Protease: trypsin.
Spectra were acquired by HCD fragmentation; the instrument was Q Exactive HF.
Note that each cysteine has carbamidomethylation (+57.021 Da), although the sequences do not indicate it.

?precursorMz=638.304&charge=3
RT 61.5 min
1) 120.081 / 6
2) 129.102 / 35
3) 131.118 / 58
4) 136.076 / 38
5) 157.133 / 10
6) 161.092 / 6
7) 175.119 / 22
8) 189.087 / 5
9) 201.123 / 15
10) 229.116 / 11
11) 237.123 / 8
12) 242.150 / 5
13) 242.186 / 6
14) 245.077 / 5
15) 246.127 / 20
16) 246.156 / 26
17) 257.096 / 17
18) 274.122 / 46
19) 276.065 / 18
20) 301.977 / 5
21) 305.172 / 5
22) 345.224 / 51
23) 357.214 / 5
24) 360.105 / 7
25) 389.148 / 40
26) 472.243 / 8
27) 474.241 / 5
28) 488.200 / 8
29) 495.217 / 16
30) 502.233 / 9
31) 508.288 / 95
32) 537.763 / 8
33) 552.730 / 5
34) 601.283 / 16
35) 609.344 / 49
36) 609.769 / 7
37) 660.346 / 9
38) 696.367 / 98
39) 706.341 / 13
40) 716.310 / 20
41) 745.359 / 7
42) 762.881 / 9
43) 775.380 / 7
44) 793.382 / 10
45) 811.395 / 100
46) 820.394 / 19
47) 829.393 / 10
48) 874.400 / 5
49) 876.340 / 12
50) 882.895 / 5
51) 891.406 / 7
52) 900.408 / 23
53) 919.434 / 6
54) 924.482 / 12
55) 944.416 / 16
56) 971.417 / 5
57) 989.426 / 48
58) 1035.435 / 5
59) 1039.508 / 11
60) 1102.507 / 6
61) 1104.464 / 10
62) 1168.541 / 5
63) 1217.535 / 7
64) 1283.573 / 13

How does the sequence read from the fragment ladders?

Precursor m/z = 638.304, charge = 3+, neutral mass = 1911.890 Da.

We read the y series from the C-terminus, starting from water plus a proton (19.018):
y1 175.119: +156.101 = R
y2 246.156: +71.037 = A
y3 345.224: +99.068 = V
y4 508.288: +163.064 = Y
y5 609.344: +101.056 = T
y6 696.367: +87.023 = S
y7 811.395: +115.028 = D
y8 924.482: +113.087 = L/I
y9 1039.508: +115.026 = D
y10 1168.541: +129.033 = E
y11 1283.573: +115.032 = D
End of the y ladder to MH+: 629.32 = an open gap

b ions in order from the N-terminus, measured from a proton (1.007):
b2 274.122: +273.115 = perhaps C(+57.02) + L/I, or S + W (order unknown)
b3 389.148: +115.026 = D
b4 502.233: +113.085 = L/I
b6 745.359: +243.126 = perhaps D + K, or R + S (order unknown)
b7 874.400: +129.041 = E
b8 989.426: +115.026 = D
b9 1102.507: +113.081 = L/I
b10 1217.535: +115.028 = D

From b 502.233, y 1283.573 and the neutral mass: 128.10 = K

Sequence with mass gaps: <273.115>DLKDEDLDSTYVAR. Each L may be isoleucine.

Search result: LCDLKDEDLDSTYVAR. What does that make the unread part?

- LC(cam): calculated 273.115, observed 273.115
Peptide mass: 1911.888 Da (calculated).

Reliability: very strong
What each peak is:
- 136.076: immonium Y
- 161.092: internal ST-CO
- 175.119: y1
- 189.087: internal ST
- 201.123: internal DL-CO
- 229.116: internal DL
- 242.186: internal LK
- 245.077: internal DE
- 246.127: a2
- 246.156: y2
- 274.122: b2
- 276.065: internal CD
- 305.172: y5^2
- 345.224: y3
- 357.214: internal DLK
- 360.105: internal DED
- 389.148: b3
- 472.243: internal DLKD
- 474.241: a4
- 488.200: internal KDED
- 495.217: b8^2
- 502.233: b4
- 508.288: y4
- 609.344: y5
- 696.367: y6
- 706.341: y12^2
- 745.359: b6
- 762.881: y13^2
- 793.382: y7-H2O
- 811.395: y7
- 820.394: y14^2
- 874.400: b7
- 891.406: y15-H2O^2
- 900.408: y15^2
- 924.482: y8
- 971.417: b8-H2O
- 989.426: b8
- 1039.508: y9
- 1102.507: b9
- 1168.541: y10
- 1217.535: b10
- 1283.573: y11